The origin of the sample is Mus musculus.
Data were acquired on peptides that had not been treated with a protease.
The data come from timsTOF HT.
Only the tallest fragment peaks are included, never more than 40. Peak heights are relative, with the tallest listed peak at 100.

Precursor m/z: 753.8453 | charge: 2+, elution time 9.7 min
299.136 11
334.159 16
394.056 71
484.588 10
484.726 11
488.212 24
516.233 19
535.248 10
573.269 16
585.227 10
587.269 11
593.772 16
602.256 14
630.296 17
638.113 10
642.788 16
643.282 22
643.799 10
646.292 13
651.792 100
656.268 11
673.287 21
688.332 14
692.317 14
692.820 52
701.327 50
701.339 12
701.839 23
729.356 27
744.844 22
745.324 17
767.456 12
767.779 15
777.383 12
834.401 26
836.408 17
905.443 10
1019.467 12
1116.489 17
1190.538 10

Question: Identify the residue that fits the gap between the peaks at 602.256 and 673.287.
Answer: gap=71.031; residue=alanine (A); residue mass=71.037

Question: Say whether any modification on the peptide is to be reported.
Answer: No, nothing to report.

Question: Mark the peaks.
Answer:
- 299.136: b4-18
- 334.159: y3
- 488.212: b6
- 573.269: internal PKSME
- 585.227: b7-17
- 587.269: b13^2
- 602.256: b7
- 642.788: b14-18^2
- 643.282: b14-17^2
- 646.292: y13^2
- 651.792: b14^2
- 656.268: b8-17
- 673.287: b8
- 692.317: b15-18^2
- 692.820: b15-17^2
- 701.327: b15^2
- 744.844: precursor-18^2
- 745.324: precursor-17^2
- 777.383: y7
- 834.401: y8
- 905.443: y9
- 1019.467: y10
- 1116.489: y11-17
- 1190.538: y12

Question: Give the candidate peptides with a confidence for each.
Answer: SGATGNNAGPKSMEVS
Match confidence: 0.99

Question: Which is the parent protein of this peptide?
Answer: Protein NDRG1 (Ndrg1, Q62433), residues 378 to 393.

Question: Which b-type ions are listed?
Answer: b6, b7, b8, b13, b14 and b15.

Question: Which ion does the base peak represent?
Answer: The peak at m/z 651.792 is b14^2: the first 14 residues (SGATGNNAGPKSME), charge 2+.